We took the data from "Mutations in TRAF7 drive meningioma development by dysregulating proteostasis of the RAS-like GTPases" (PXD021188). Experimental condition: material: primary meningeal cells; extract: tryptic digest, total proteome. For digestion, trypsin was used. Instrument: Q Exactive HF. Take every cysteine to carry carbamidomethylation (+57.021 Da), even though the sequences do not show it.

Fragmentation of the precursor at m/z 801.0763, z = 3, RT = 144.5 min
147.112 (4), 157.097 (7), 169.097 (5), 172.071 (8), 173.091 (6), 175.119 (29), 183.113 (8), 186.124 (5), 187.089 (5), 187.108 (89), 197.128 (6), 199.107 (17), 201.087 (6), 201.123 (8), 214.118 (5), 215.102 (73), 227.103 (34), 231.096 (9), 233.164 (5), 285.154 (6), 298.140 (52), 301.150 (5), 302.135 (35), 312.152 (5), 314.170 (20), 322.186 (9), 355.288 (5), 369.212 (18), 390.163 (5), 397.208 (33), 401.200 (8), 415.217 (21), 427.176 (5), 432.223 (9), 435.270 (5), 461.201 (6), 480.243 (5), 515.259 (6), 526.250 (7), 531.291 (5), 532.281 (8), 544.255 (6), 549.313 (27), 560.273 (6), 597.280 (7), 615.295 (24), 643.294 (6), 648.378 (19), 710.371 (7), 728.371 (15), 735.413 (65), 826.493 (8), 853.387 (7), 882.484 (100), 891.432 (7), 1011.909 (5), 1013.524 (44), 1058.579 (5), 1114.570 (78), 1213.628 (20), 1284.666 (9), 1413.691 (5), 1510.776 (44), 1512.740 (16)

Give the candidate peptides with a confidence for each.
DVVTEAIYPEAVTMFSVNLFR
Estimated probability: 0.99
Close rivals: n/a

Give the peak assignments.
175.12,y1
322.19,y2
435.27,y3
549.31,y4
648.38,y5
735.41,y6
882.48,y7
1013.52,y8
1114.57,y9
1213.63,y10
1284.67,y11
1510.78,y13
215.10,b2
314.17,b3
415.22,b4
544.26,b5
615.30,b6
728.37,b7
891.43,b8
532.28,y4-NH3
397.21,b4-H2O
526.25,b5-H2O
597.28,b6-H2O
710.37,b7-H2O
187.11,a2
173.09,int(EA-CO)
183.11,int(VT-H2O)
186.12,int(VN-CO)
199.11,int(PE-CO)
201.09,int(EA)
201.12,int(VT)
214.12,int(VN)
227.10,int(PE)
231.10,int(TE)
298.14,int(PEA)
301.15,int(SVN)
302.14,int(TEA)
390.16,int(YPE)
401.20,int(VTEA)
461.20,int(YPEA)